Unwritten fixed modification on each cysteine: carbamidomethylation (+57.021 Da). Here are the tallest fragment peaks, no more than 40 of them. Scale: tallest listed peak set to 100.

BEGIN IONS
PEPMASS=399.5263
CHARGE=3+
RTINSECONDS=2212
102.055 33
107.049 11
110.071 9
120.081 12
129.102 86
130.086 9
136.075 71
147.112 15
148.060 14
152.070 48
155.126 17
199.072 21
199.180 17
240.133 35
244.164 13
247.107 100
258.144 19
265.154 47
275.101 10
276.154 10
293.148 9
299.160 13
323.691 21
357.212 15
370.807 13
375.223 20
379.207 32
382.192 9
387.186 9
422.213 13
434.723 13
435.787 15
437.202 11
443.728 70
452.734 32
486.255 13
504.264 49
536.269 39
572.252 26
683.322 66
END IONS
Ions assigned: [(147.11, "y1 +K"), (276.15, "y2 +E"), (323.69, "y5++ +LKE"), (452.73, "y7++ +EE"), (129.10, "y1-H2O"), (130.09, "y1-NH3"), (258.14, "y2-H2O"), (387.19, "y3-H2O"), (379.21, "y6-H2O++"), (443.73, "y7-H2O++"), (275.10, "b2-H2O"), (102.06, "a1"), (136.08, "imm Y")]
Potential peptides:
1. EYEELKEEK 0.99
Molecular formula: C52H81N11O21 | Precursor mass error: -3.2 ppm | Matched intensity: 39% | Cleavages seen: 4 of 8 | From protein: Centromere protein F (CENPF, P49454) | Taxon: Homo sapiens | Neutral mass: 1195.557 Da | Order not fixed by the main ion series: E1-Y2, L5-E7

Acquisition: The sample derives from Homo sapiens. Sample details: material: cells; strain: 143B.TK- and its rho0 derivative (mixed); method: SILAC labelling, Q Exactive; silac mix: rho0 cells versus parental 143B.TK- cells; fraction: pH 4. The peptides come from proteins digested with trypsin. Fragmentation by HCD.